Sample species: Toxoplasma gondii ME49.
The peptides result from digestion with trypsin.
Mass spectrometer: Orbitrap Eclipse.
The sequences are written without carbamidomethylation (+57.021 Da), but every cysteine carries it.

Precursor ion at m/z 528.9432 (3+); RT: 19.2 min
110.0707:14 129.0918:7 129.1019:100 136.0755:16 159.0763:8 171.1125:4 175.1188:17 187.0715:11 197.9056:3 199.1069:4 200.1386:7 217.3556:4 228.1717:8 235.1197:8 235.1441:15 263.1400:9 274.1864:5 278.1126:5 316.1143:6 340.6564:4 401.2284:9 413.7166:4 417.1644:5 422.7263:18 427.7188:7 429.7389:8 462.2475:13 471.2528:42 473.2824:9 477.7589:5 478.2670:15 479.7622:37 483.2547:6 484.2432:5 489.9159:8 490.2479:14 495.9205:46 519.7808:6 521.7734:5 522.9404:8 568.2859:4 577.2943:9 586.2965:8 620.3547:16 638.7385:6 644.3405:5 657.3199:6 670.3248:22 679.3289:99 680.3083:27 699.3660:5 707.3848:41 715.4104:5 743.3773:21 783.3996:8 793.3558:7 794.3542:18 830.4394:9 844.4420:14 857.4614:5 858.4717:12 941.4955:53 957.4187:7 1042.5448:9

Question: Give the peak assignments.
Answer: 679.3289 (y12++), 941.4955 (y8+), 495.9205 (y13+++), 471.2528 (y8++), 707.3848 (y6+), 743.3773 (y13++), 422.7263 (y7++), 175.1188 (y1+), 620.3547 (y5+), 844.4420 (y7+), 110.0707 (immonium H), 462.2475 (y8-H2O++), 187.0715 (int. GE), 577.2943 (y10-H2O++), 473.2824 (y4+), 1042.5448 (y9+), 263.1400 (b5-H2O++), 228.1717 (b2+), 159.0763 (int. GE-CO), 522.9404 (precursor-H2O+++), 586.2965 (y10++), 235.1197 (int. PH), 316.1143 (int. GEE), 521.7734 (y9++), 417.1644 (int. GEET), 171.1125 (int. VA), 413.7166 (y7-H2O++), 199.1069 (b4-NH3++)

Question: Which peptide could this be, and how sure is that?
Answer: VKGEETPHSFQVAR
Conf.: 99%
Next best: none